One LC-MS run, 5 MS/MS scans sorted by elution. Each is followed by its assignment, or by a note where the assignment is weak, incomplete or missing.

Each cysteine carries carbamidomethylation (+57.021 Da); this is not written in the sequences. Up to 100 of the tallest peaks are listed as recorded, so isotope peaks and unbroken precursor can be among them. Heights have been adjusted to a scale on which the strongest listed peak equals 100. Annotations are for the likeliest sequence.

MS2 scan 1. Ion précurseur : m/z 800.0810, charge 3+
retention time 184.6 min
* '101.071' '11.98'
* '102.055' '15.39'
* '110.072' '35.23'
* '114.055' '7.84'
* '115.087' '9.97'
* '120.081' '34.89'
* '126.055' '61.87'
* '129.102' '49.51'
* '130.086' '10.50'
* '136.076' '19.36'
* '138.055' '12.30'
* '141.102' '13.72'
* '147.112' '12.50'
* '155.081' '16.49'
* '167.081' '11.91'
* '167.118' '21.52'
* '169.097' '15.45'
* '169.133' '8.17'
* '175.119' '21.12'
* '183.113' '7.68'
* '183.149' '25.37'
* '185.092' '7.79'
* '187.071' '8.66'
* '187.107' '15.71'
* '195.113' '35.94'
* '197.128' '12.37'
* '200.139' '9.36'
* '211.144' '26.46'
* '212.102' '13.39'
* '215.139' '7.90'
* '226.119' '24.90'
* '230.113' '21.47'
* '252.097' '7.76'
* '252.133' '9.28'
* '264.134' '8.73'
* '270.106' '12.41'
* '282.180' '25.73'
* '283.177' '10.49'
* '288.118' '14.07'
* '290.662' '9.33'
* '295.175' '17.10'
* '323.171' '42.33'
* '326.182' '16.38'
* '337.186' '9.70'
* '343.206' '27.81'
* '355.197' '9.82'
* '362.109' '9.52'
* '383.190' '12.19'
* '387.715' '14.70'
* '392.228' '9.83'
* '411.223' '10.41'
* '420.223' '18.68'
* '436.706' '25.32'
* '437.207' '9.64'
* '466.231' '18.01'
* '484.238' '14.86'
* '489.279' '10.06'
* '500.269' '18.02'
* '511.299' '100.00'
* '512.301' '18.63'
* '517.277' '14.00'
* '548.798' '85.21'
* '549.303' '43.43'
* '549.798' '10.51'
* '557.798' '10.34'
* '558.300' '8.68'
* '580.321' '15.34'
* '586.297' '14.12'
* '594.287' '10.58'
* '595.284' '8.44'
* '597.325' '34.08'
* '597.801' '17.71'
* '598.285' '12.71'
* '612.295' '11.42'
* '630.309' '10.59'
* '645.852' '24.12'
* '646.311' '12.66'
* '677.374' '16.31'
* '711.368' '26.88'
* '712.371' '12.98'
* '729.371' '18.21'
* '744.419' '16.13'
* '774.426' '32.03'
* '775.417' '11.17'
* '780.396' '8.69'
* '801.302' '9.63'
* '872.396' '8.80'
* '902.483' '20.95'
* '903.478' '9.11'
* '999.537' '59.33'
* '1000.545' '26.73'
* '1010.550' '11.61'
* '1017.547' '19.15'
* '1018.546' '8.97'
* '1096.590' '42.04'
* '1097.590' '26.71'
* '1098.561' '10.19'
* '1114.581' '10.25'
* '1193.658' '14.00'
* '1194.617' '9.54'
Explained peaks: y1 +R at 175.12 | y3 +PA at 343.21 | y5 +PA at 511.30 | y8 +PPS(+79.97) at 872.40 | y8(2+) at 436.71 | y13(2+) at 646.31 | b2 +EG at 187.07 | b3 +T at 288.12 | b6 +LTQ at 630.31 | b7 +V at 729.37 | b10 +PLA at 1010.55 | y3-NH3 at 326.18 | y6-H3PO4 at 580.32 | y6-H3PO4(2+) at 290.66 | y7-H3PO4 at 677.37 | y8-H3PO4 at 774.43 | y8-H3PO4(2+) at 387.72 | y10-H3PO4 at 902.48 | y11-H3PO4 at 999.54 | y11-H3PO4(2+) at 500.27 | y12-H3PO4 at 1096.59 | y12-H3PO4(2+) at 548.80 | y13-H3PO4 at 1193.66 | y13-H3PO4(2+) at 597.33 | y14-H3PO4(2+) at 645.85 | b3-H2O at 270.11 | b4-H2O at 383.19 | b5-H2O at 484.24 | b6-H2O at 612.30 | b7-H2O at 711.37 | a1 at 102.06 | int(AP-CO) at 141.10 | int(PG) at 155.08 | int(PP-CO) at 167.12 | int(AP) at 169.10 | int(VP-CO) at 169.13 | int(PL-CO) at 183.15 | int(PP) at 195.11 | int(VP) at 197.13 | int(PL) at 211.14 | int(TQ-H2O) at 212.10 | int(TL) at 215.14 | int(PGA) at 226.12 | int(TQ) at 230.11 | int(PPG) at 252.13 | int(PLA) at 282.18 | int(PPGA) at 323.17 | int(PAPA) at 337.19 | int(PPS(+79.97)) at 362.11 | int(PPPGA) at 420.22 | int(PPPPGA) at 517.28 | Q immonium at 101.07 | y8(2+)+i at 437.21 | y5+i at 512.30 | y12-H3PO4(2+)+i at 549.30 | b7-H2O+i at 712.37 | y10-H3PO4+i at 903.48 | y11-H3PO4+i at 1000.55 | y12-H3PO4+i at 1097.59
Match: EGTLTQVPLAPPPPGAPPS(+79.97)PAPAR
Confidence: 0.99
Also possible: none found
Calculated mass: 2397.2094 Da; Precursor mass error: +4.9 ppm; Backbone bonds with an ion: 10 of 23; Protein: Protein PRRC2A (PRRC2A, P48634); Neutral mass: 2397.221 Da; Stretches of unproven order: E1-G2, L4-Q6, P8-A10, P12-A16, P17-S19, P20-A21, P22-A23

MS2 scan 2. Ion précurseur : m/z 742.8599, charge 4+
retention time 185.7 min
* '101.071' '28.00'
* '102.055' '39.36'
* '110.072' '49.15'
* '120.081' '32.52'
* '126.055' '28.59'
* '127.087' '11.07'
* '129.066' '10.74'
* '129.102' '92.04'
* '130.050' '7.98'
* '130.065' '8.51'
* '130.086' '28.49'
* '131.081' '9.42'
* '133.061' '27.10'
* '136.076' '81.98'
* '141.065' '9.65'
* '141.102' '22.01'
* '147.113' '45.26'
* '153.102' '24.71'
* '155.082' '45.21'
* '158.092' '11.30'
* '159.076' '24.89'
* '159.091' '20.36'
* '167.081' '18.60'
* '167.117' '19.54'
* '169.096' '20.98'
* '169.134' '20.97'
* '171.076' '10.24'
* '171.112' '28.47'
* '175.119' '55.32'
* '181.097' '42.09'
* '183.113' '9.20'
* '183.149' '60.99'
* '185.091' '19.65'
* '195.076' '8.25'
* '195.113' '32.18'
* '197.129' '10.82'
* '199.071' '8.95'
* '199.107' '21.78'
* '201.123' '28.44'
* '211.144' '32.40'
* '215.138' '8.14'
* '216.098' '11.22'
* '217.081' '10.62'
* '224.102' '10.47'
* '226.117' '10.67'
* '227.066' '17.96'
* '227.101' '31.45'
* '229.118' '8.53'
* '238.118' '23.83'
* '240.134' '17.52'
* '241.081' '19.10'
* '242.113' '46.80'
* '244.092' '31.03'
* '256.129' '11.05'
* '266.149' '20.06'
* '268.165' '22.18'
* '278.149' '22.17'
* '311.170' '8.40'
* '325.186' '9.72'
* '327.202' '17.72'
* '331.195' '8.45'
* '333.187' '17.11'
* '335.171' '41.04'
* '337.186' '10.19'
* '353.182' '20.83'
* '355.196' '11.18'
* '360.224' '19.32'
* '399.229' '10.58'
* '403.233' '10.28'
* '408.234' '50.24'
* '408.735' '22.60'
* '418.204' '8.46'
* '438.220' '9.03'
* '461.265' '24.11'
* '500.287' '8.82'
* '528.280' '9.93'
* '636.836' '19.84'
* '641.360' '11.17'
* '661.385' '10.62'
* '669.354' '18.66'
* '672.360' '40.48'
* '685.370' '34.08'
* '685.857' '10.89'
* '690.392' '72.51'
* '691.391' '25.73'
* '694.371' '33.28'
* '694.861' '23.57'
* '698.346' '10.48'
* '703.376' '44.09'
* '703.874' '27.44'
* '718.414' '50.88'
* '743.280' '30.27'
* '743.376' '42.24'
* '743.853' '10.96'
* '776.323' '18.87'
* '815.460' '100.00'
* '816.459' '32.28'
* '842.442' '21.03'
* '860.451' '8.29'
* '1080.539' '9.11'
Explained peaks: y1 +K at 147.11 | y3 +NV at 360.22 | y4 +T at 461.27 | y6 +SL at 661.39 | y6(2+) at 331.20 | y7 +G at 718.41 | y8 +P at 815.46 | y8(2+) at 408.23 | b2 +DQ at 244.09 | b7 at 776.32 | y1-H2O at 129.10 | y1-NH3 at 130.09 | y8-H2O(2+) at 399.23 | b2-NH3 at 227.07 | a2 at 216.10 | int(PGS-H2O) at 224.10 | int(PAS-H2O) at 238.12 | int(PGS) at 242.11 | int(PAS) at 256.13 | int(PPA) at 266.15 | int(LPG) at 268.17 | int(PPAS) at 353.18 | int(SLPG) at 355.20 | Q immonium at 101.07 | F immonium at 120.08 | y8(2+)+i at 408.74 | y8+i at 816.46
Match: DQGFRGDGGST(+79.97)TGLSATPPASLPGSLTNVK
Confidence: 0.20
Also possible: DQGFRGDGGS(+79.97)TTGLSATPPASLPGSLTNVK, 0.20; DQGFRGDGGSTT(+79.97)GLSATPPASLPGSLTNVK, 0.20; DQGFRGDGGSTTGLSAT(+79.97)PPASLPGSLTNVK, 0.15
Neutral mass: 2967.410 Da

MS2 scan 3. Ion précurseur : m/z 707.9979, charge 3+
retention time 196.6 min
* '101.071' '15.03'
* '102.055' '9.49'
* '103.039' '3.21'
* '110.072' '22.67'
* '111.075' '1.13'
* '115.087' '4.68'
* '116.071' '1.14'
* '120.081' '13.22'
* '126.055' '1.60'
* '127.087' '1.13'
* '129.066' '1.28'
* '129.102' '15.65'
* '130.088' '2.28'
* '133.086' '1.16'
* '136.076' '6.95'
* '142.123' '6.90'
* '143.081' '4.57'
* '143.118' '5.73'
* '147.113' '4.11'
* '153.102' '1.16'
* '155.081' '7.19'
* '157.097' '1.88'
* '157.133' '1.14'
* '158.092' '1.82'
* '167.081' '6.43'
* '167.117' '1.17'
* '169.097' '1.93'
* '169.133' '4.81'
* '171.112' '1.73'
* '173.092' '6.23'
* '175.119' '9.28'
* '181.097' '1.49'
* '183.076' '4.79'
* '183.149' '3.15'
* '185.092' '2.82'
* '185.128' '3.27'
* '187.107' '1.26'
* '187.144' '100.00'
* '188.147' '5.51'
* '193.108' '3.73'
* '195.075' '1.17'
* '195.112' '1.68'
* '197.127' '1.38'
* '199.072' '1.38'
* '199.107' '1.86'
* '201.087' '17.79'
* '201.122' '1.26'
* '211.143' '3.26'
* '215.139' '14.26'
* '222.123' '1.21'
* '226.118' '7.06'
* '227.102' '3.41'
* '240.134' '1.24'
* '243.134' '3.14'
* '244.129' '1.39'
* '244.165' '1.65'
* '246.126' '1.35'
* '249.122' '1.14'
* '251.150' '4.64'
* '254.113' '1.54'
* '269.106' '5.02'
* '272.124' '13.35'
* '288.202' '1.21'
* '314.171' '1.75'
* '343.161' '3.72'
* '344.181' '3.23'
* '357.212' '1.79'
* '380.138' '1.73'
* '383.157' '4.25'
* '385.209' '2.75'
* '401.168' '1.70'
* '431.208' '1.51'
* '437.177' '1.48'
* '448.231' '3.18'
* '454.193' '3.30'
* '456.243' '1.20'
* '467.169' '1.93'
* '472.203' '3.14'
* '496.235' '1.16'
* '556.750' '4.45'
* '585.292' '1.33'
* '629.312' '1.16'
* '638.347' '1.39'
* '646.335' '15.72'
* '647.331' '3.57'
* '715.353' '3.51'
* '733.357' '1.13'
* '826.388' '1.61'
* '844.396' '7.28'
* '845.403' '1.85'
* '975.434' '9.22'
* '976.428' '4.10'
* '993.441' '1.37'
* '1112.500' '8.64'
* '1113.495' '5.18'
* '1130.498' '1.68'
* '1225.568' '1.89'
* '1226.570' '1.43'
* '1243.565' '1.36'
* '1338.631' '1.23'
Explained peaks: y1 +R at 175.12 | y2 +L at 288.20 | y3 +C at 448.23 | y5 +PT at 646.34 | b2 +TI at 215.14 | b3 +E at 344.18 | y1-NH3 at 158.09 | y3-NH3 at 431.21 | y5-NH3 at 629.31 | y6-H3PO4 at 715.35 | y7-H3PO4 at 844.40 | y8-H3PO4 at 975.43 | y9-H3PO4 at 1112.50 | y9-H3PO4(2+) at 556.75 | b2-H2O at 197.13 | a2 at 187.14 | int(AA-CO) at 115.09 | int(AA) at 143.08 | int(AL-CO) at 157.13 | int(PT-CO) at 171.11 | int(EA-CO) at 173.09 | int(PT-H2O) at 181.10 | int(EA-H2O) at 183.08 | int(AL) at 185.13 | int(PT) at 199.11 | int(EA) at 201.09 | int(IE) at 243.13 | int(LH) at 251.15 | int(EAA-H2O) at 254.11 | int(HM) at 269.11 | int(EAA) at 272.12 | int(IEA) at 314.17 | int(AAEA) at 343.16 | int(IEAA) at 385.21 | int(EAAE) at 401.17 | E immonium at 102.06 | H immonium at 110.07 | H immonium+i at 111.08 | a2+i at 188.15 | y7-H3PO4+i at 845.40 | y9-H3PO4+i at 1113.50
Match: TIEAAEALLHMES(+79.97)PTCLR
Confidence: 0.99
Also possible: none found
Calculated mass: 2120.9636 Da; Precursor mass error: +3.9 ppm; Backbone bonds with an ion: 6 of 17; Protein: ETS-related transcription factor Elf-2 (ELF2, Q15723); Neutral mass: 2120.972 Da; Stretches of unproven order: T1-I2, A4-S13, P14-T15

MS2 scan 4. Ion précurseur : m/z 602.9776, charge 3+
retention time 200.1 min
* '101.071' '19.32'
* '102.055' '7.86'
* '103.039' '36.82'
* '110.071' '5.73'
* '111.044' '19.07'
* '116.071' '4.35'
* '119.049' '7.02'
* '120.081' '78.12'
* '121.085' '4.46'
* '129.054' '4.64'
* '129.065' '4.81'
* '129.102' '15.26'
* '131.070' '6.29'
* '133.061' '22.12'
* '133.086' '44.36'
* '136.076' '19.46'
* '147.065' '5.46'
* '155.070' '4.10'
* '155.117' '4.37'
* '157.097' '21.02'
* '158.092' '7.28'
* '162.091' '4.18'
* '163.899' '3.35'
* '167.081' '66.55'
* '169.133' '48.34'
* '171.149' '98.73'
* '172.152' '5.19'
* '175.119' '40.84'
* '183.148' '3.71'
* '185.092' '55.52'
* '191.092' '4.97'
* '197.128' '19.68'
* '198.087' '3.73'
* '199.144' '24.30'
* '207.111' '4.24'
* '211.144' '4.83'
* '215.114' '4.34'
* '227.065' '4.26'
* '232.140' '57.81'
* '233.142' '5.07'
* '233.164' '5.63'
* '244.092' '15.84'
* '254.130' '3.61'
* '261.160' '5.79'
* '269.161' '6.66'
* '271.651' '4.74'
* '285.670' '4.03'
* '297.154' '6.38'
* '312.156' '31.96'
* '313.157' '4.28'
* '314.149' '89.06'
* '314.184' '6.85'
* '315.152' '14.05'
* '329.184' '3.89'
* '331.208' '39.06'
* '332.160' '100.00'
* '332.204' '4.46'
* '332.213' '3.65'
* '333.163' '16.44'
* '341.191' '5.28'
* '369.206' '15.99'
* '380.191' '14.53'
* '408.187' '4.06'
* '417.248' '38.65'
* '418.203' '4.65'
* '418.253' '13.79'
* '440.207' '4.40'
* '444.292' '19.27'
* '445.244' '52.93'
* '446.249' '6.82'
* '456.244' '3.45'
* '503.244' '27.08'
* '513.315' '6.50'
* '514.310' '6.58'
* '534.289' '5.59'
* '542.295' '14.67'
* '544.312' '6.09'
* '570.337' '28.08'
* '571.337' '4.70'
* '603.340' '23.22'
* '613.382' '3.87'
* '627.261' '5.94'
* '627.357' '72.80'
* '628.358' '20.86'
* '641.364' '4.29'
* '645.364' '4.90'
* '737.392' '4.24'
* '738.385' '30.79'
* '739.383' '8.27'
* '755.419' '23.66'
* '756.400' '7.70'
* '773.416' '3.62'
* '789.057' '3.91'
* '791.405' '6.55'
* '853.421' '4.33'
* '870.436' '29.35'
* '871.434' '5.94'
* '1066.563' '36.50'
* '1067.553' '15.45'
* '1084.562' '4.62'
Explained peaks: y1 +R at 175.12 | y2 +G at 232.14 | y3 +V at 331.21 | y4 +L at 444.29 | b2 +VV at 199.14 | y1-NH3 at 158.09 | y2-NH3 at 215.11 | y3-NH3 at 314.18 | y5-H3PO4 at 513.32 | y6-H3PO4 at 570.34 | y6-H3PO4(2+) at 285.67 | y7-H3PO4 at 627.36 | y8-H3PO4 at 755.42 | y9-H3PO4 at 870.44 | y11-H3PO4 at 1066.56 | a2 at 171.15 | int(PVD) at 312.16 | int(PSF-H2O) at 314.15 | int(PSF) at 332.16 | int(PSFL) at 445.24 | int(PSFLP) at 542.30 | int(PSFLPV) at 641.36 | Q immonium at 101.07 | F immonium at 120.08 | F immonium+i at 121.09 | a2+i at 172.15 | y2+i at 233.14 | int(PVD)+i at 313.16 | int(PSF-H2O)+i at 315.15 | y3+i at 332.21 | int(PSF)+i at 333.16 | int(PSFL)+i at 446.25 | y6-H3PO4+i at 571.34 | y7-H3PO4+i at 628.36 | y9-H3PO4+i at 871.43
Match: VVPSFLPVDQGGS(+79.97)LVGR
Confidence: 0.99
Also possible: none found
Calculated mass: 1805.9077 Da; Precursor mass error: +1.8 ppm; Backbone bonds with an ion: 5 of 16; Protein: Desmoglein-2 (DSG2, Q14126); Neutral mass: 1805.911 Da; Stretches of unproven order: P3-S13

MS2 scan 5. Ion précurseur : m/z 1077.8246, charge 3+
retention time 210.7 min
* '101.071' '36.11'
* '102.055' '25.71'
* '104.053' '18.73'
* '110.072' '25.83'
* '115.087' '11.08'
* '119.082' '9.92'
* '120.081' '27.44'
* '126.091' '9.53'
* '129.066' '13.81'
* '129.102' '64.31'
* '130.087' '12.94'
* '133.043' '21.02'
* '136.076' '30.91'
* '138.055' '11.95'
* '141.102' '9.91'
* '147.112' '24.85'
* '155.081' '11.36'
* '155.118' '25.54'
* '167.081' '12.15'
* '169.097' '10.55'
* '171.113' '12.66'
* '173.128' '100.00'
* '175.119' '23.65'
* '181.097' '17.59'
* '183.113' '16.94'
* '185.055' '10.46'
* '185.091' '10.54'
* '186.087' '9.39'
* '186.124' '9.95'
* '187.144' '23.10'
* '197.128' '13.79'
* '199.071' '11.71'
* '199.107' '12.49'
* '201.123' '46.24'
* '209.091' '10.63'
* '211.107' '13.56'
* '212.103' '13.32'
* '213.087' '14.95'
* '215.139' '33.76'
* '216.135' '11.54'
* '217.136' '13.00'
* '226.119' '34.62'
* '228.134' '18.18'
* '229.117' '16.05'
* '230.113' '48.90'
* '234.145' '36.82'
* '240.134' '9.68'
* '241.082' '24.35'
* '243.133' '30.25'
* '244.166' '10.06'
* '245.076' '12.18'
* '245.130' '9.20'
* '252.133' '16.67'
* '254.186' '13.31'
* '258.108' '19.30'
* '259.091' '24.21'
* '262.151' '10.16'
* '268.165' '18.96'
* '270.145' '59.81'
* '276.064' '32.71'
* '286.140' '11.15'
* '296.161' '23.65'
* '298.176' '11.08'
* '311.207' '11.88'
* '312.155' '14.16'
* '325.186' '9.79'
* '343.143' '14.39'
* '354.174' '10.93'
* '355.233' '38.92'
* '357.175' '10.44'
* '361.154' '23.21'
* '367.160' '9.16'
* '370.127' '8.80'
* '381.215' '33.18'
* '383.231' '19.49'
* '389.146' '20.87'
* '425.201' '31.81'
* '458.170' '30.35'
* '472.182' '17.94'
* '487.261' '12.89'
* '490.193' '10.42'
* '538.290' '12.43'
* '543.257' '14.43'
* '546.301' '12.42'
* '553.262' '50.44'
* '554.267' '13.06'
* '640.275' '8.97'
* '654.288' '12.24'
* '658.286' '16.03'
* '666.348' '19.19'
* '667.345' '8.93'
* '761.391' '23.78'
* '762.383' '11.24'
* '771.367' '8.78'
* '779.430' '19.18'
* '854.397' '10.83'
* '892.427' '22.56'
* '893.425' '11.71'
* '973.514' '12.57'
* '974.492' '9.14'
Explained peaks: y1 +K at 147.11 | y2 +S at 234.15 | y3 +F at 381.22 | y5 +GD at 553.26 | y6 +I at 666.35 | y7 +L at 779.43 | y9 +GH at 973.51 | y9(2+) at 487.26 | b2 +TV at 201.12 | y1-H2O at 129.10 | y1-NH3 at 130.09 | y2-H2O at 216.14 | b2-H2O at 183.11 | b3-H2O at 270.15 | b4-H2O at 383.23 | b5-H2O at 543.26 | b6-H2O at 658.29 | b7-H2O at 771.37 | a2 at 173.13 | int(IGD) at 286.14 | int(SLC-H2O) at 343.14 | int(SLC) at 361.15 | int(LCD) at 389.15 | int(CDIT) at 490.19 | Q immonium at 101.07 | E immonium at 102.06 | M immonium at 104.05 | H immonium at 110.07 | F immonium at 120.08 | C(cam) immonium at 133.04 | y5+i at 554.27
Match: TVSLCDITITQMLEEDS(+79.97)NQGHLIGDFSK
Confidence: 0.40
Also possible: TVS(+79.97)LCDITITQMLEEDSNQGHLIGDFSK, 0.35; TVSLCDIT(+79.97)ITQMLEEDSNQGHLIGDFSK, 0.05
Protein: M-phase inducer phosphatase 3 (CDC25C, P30307); Neutral mass: 3230.452 Da

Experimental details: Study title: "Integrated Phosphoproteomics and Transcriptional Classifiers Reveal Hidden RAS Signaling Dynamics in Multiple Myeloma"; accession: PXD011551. Source organism: Homo sapiens. Experimental condition: health: multiple myeloma; strain: MM.1S; extract: phosphopeptide enrichment (Fe3+-IMAC). Proteolytic enzyme: trypsin. MS2 spectra: HCD, acquired on Q Exactive Plus.